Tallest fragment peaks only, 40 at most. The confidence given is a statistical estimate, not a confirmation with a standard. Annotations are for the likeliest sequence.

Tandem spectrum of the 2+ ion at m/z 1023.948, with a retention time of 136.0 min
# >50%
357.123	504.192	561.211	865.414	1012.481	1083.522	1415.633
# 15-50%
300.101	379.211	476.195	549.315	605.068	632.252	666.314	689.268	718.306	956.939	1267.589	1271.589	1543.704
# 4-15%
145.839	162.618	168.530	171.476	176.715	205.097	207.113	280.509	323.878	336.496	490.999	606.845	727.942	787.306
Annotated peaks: y3 at 379.211 | y5 at 549.315 | y9 at 865.414 | y10 at 1012.481 | y11 at 1083.522 | y13 at 1271.589 | y15 at 1415.633 | y17 at 1543.704 | b3 at 300.101 | b4 at 357.123 | b5 at 504.192 | b6 at 561.211 | b7 at 632.252 | b8 at 689.268 | a5 at 476.195 | internal-GF at 205.097
Best hit: C[Pyro-carbamidomethyl]GVGFGAGSGMAFGSGDGLGFR - likely
Measured neutral mass: 2045.881 Da

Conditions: Sample organism: Mus musculus. Recorded for this sample: strain: CT26; tumor type: colorectal cancer; extract: membrane-enriched fraction. The proteins had been digested by trypsin. Spectra were recorded on Q Exactive using HCD fragmentation.